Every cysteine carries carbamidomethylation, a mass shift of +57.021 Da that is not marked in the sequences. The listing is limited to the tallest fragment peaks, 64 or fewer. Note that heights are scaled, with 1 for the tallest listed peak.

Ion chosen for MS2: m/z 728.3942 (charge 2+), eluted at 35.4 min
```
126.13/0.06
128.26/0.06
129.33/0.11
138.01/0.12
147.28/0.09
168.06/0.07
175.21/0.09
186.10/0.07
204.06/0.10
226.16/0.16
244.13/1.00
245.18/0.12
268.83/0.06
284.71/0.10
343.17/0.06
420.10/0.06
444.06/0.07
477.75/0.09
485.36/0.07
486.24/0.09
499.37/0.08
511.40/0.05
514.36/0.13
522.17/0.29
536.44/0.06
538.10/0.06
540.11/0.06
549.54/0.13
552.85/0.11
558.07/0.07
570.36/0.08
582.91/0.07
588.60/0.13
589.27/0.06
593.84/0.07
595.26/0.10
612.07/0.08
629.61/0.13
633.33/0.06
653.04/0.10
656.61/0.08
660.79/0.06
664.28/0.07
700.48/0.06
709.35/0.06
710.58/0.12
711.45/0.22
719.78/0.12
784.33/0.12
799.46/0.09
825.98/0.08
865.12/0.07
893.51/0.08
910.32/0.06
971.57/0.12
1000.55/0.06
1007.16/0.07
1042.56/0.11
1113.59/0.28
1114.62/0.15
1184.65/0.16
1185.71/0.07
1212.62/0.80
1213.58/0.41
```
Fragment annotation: 147.28 -> y1, 226.16 -> y2-H2O, 244.13 -> y2, 343.17 -> y3, 485.36 -> y5, 486.24 -> b9++, 514.36 -> y10++, 700.48 -> b6, 971.57 -> b9, 1042.56 -> b10, 1113.59 -> b11, 1114.62 -> b11 iso1, 1184.65 -> a12, 1212.62 -> b12, 1213.58 -> b12 iso1
Best candidate: ITVDRDEAAAAVPK 0.99
Mods: none; Chemical formula: C62H106N18O22; Calculated monoisotopic mass: 1454.7729 Da; Precursor error: +0.6 ppm; Cleavages seen: 7 of 13; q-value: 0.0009; Species: Methylorubrum extorquens

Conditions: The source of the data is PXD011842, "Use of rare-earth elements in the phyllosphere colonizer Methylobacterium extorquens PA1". The analysed material came from Methylorubrum extorquens PA1. Sample details: strain: PA1; material: bacterial cells; setting: in planta (Arabidopsis thaliana phyllosphere). The peptides come from proteins digested with trypsin. Fragmentation: HCD; instrument: Orbitrap Fusion. Fragment m/z values are accurate only to about 0.5.